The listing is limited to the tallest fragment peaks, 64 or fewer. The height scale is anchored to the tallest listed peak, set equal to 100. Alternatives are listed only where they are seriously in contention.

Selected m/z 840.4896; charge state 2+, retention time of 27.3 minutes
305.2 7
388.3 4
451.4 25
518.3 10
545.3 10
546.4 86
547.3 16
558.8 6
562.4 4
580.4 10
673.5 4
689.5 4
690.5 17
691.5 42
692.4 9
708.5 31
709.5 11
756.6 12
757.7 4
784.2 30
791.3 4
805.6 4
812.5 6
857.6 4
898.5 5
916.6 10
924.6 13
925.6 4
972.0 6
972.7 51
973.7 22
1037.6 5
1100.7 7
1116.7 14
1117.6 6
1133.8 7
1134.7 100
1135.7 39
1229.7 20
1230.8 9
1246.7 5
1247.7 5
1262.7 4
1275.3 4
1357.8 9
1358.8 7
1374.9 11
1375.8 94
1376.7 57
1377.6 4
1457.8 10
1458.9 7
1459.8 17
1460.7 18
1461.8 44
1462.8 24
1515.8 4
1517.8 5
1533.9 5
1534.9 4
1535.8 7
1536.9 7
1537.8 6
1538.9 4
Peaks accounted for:
y1	451.4
a2	518.3
b2	546.4
b2 13C	547.3
y2-H2O	562.4
y2	580.4
y3-H2O	690.5
y3-NH3	691.5
y3-NH3 13C	692.4
y3	708.5
y3 13C	709.5
b4	756.6
b4 13C	757.7
y8++	784.2
y4-H2O	805.6
b5	857.6
y5	924.6
y5 13C	925.6
b6	972.7
b6 13C	973.7
y6	1037.6
b7	1100.7
y7-H2O	1116.7
y7	1134.7
y7 13C	1135.7
b8	1229.7
b8 13C	1230.8
Candidates:
1. [Acetyl]-AK[iTRAQ8plex]PLTDQEK[iTRAQ8plex] | near certain
Modifications: acetylation on the N-terminus, an iTRAQ 8-plex tag on K2 and an iTRAQ 8-plex tag on K9; Error: -4.1 ppm; Share of listed intensity explained: 58%; Protein: Glycogen phosphorylase, liver form (Pygl, P09811); Location: 2-10; Neutral mass: 1678.965 Da; Order taken from the database: none

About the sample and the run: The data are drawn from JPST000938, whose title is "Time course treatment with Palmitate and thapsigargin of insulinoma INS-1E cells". Derived from Rattus rattus. The sample: material: INS-1E insulinoma cells; strain: INS-1E. Digestion of the proteins employed trypsin. Peptides were fragmented with CID and the spectra were recorded on LTQ Orbitrap Velos. Fragment masses are of low resolution, good to about 0.5 m/z.